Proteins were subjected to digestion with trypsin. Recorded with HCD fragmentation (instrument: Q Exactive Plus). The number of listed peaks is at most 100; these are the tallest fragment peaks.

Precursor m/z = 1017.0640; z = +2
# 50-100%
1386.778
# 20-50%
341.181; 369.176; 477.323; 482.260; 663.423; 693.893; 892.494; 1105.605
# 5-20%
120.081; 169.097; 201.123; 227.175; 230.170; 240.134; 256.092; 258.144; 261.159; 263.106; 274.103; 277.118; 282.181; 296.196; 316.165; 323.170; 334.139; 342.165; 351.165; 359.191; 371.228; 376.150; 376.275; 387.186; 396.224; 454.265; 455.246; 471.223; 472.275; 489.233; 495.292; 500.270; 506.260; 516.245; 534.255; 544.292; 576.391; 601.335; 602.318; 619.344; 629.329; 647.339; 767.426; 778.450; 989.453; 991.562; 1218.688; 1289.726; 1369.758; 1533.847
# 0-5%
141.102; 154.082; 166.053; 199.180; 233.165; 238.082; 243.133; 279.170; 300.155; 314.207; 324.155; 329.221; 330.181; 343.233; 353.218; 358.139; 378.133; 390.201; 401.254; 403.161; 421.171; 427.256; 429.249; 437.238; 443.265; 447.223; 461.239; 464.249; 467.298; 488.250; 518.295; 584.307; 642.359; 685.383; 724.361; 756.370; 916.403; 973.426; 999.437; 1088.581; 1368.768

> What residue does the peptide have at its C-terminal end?
Lysine, K.

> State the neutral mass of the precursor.
The m/z less the proton mass (1.00728), all multiplied by 2, is 2032.113 Da.

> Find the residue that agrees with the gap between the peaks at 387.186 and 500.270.
Observed 113.084, residue mass 113.084, matched to leucine or isoleucine (L/I).

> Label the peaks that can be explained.
376.275 y1, 477.323 y2, 576.391 y3, 663.423 y4, 778.450 y5, 892.494 y6, 991.562 y7, 1105.605 y8, 1218.688 y9, 1289.726 y10, 1386.778 y11, 693.893 y11^2, 1533.847 y12, 767.426 y12^2, 274.103 b3, 387.186 b4, 500.270 b5, 647.339 b6, 1088.581 y8-17, 601.335 y9-17^2, 1368.768 y11-18, 1369.758 y11-17, 685.383 y11-17^2, 256.092 b3-18, 369.176 b4-18, 482.260 b5-18, 629.329 b6-18, 359.191 a4, 472.275 a5, 619.344 a6, 141.102 internal PA-28, 169.097 internal PA, 199.180 internal LL-28, 201.123 internal SL, 227.175 internal LL, 233.165 internal LF-28, 240.134 internal GSL-18, 258.144 internal GSL, 261.159 internal LF, 282.181 internal PAI, 296.196 internal SLL-18, 314.207 internal SLL, 316.165 internal FPA, 371.228 internal GSLL, 396.224 internal PAIN, 429.249 internal LFPA, 495.292 internal PAINV, 120.081 Imm-F, 230.170 cleaved tag

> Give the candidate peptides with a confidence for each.
EGSLLFPAINVNDSVTK[TMT6plex]
P(correct): 99%